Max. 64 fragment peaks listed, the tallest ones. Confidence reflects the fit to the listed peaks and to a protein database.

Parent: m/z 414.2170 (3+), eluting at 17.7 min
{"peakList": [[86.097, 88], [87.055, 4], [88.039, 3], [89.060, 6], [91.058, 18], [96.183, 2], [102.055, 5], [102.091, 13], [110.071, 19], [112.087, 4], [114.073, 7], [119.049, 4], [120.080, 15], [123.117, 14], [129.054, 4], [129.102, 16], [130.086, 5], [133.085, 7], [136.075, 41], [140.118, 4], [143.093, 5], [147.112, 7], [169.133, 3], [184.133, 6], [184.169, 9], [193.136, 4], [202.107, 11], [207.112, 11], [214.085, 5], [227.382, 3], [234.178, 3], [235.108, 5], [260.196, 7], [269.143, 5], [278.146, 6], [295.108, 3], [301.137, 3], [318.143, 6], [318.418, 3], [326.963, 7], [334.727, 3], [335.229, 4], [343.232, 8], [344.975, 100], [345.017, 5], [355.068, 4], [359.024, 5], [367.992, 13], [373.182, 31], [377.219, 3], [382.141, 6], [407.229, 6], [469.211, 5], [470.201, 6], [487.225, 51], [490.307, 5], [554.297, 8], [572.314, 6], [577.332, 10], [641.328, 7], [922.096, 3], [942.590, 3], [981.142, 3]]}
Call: RTDNISFM(ox)LK [0.99]
Error: +0.8 ppm; Matched intensity: 43%; Protein's organism: Homo sapiens; Order not fixed by the main ion series: R1-D3
Fragment matches: 147.112 = y1; 260.196 = y2; 407.229 = y3; 554.297 = y4; 641.328 = y5; 373.182 = b3; 487.225 = b4; 129.102 = y1-H2O; 130.086 = y1-NH3; 343.232 = y3-CH4SO; 269.143 = y4-NH3²⁺; 577.332 = y5-CH4SO; 469.211 = b4-H2O; 470.201 = b4-NH3; 235.108 = b4-H2O²⁺; 382.141 = internal SFM(ox); 86.097 = Imm-L/I; 87.055 = Imm-N; 88.039 = Imm-D; 112.087 = Imm-R-NH3; 120.080 = Imm-F

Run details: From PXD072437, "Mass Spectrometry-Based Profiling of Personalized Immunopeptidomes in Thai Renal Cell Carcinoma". Source organism: Homo sapiens. Experimental condition: material: kidney tumour tissue; clinical group: renal cell carcinoma; extract: HLA class I immunopeptides (W6/32 immunoprecipitation); fraction: 4. Which protease was used? None; the peptides were measured undigested. Mass spectrometer: Q Exactive HF.